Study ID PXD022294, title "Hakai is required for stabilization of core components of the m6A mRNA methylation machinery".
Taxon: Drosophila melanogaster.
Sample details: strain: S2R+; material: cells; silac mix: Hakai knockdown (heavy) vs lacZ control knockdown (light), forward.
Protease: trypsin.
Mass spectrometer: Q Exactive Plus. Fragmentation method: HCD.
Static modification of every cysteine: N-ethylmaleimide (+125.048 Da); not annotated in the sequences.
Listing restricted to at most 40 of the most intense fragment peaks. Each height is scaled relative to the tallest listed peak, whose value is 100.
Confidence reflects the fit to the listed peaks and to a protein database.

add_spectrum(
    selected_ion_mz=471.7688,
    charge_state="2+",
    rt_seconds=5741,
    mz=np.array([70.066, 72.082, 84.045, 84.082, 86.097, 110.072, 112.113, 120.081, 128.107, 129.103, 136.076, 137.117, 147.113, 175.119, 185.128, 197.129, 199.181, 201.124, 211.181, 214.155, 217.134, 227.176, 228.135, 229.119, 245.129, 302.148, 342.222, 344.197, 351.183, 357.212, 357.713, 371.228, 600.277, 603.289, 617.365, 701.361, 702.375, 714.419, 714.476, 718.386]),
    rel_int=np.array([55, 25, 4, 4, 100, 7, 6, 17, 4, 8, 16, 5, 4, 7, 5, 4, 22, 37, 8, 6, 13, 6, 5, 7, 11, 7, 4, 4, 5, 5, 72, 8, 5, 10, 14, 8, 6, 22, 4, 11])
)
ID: DLPFVVSR(+10.01) (prob. 0.95)
PTMs: a heavy SILAC label on R8
Calculated mass: 941.5210 Da
Bond coverage: 4 of 7
Observed mass: 941.523 Da
Assigned peaks: Imm-P (70.066), Imm-V (72.082), Imm-L/I (86.097), Imm-F (120.081), y1 (185.128), a2 (201.124), internal-PF-CO (217.134), b2 (229.119), internal-PF (245.129), internal-PFV (344.197), y6^2 (357.713), y3 (371.228), y5 (617.365), y6 (714.419)